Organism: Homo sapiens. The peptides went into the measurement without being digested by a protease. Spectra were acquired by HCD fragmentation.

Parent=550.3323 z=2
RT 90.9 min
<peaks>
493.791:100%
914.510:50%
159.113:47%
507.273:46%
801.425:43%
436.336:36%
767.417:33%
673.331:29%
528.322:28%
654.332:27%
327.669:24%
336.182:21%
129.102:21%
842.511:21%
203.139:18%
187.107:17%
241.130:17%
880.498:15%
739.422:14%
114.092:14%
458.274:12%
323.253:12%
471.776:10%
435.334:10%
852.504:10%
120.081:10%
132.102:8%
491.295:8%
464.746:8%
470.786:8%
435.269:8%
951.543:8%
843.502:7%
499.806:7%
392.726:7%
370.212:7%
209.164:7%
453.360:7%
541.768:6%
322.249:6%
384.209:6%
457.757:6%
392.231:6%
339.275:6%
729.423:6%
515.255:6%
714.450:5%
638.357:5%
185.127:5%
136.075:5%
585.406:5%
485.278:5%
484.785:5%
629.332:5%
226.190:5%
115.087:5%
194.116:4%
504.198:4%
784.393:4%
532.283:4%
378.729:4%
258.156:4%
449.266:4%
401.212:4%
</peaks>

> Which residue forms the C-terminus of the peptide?
L/I (leucine or isoleucine).

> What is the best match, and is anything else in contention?
TRQERILAL (near certain)

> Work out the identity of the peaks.
| m/z | ion |
|---|---|
| 132.102 | y1+ |
| 203.139 | y2+ |
| 585.406 | y5+ |
| 714.450 | y6+ |
| 842.511 | y7+ |
| 499.806 | y8++ |
| 258.156 | b2+ |
| 515.255 | b4+ |
| 336.182 | b5++ |
| 392.726 | b6++ |
| 449.266 | b7++ |
| 484.785 | b8++ |
| 114.092 | y1-H2O+ |
| 185.127 | y2-H2O+ |
| 491.295 | y8-NH3++ |
| 241.130 | b2-NH3+ |
| 654.332 | b5-NH3+ |
| 327.669 | b5-NH3++ |
| 767.417 | b6-NH3+ |
| 384.209 | b6-NH3++ |
| 880.498 | b7-NH3+ |
| 951.543 | b8-NH3+ |

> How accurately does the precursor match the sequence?
The m/z should be 550.3327 in theory, so the error is -0.8 ppm.